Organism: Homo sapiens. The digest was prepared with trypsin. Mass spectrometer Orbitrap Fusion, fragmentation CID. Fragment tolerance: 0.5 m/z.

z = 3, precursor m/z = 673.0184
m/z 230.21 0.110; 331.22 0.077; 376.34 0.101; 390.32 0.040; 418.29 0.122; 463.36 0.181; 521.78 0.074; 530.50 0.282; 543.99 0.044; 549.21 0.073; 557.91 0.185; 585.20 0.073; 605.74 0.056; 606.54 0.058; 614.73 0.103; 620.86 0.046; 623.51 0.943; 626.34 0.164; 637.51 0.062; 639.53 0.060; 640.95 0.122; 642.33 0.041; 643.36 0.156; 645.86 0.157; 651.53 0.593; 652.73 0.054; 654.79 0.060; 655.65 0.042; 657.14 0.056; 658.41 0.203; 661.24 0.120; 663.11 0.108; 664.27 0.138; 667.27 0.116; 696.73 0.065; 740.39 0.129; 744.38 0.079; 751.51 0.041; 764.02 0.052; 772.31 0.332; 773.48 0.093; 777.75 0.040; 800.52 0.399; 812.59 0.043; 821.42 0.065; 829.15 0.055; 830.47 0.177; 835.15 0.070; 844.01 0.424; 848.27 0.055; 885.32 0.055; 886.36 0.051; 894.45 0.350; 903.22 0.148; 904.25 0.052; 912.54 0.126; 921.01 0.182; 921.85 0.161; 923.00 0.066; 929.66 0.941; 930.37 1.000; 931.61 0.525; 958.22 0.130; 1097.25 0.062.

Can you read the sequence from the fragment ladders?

Precursor m/z 673.0184, charge 3+, neutral mass 2016.033 Da.

y ladder, starting at 19.018 for water plus a proton, read from the C-terminus:
y1 376.34: +357.32 = K(+229.16)
y2 463.36: +87.02 = S
y3 626.34: +162.98 = Y
y4 740.39: +114.05 = N
y5 903.22: +162.83 = Y
Beyond the last y ion, up to the whole peptide (MH+): 1113.82 = a gap of unknown composition

Reading the b ions from the N-terminus, with a proton (1.007) as the start:
b1 331.22: +330.21 = T with the terminal +229.16
b2 418.29: +87.07 = S
b4 643.36: +225.07 = maybe P + Q; order not shown
b5 772.31: +128.95 = E
b ion 958.22: +185.91 = maybe W, or A + D, or E + G, or S + V; order not shown

Given the precursor mass, the b ion at 958.22 and the y ion at 903.22 break bonds that are 156.61 apart: R

Putting the steps together: (tmt)-TS<gap 225.07>E<gap 185.91>RYNYSK(tmt). This is not a full sequence.

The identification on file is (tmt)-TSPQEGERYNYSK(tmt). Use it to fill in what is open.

PQ weighs 225.111, for the gap of 225.07.
GE weighs 186.064, for the gap of 185.91.
Calculated mass 2016.032 Da; observed 2016.033 Da.

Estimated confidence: near certain
What each peak is:
* 331.22 = b1
* 376.34 = y1
* 390.32 = a2
* 418.29 = b2
* 463.36 = y2
* 530.50 = y6++
* 557.91 = b8++
* 623.51 = y8++
* 626.34 = y3
* 639.53 = b9++
* 643.36 = b4
* 667.27 = p-H2O+++
* 740.39 = y4
* 772.31 = b5
* 773.48 = b5 isotope
* 777.75 = b11++
* 800.52 = y11++
* 821.42 = b12++
* 844.01 = y12++
* 903.22 = y5
* 904.25 = y5 isotope
* 958.22 = b7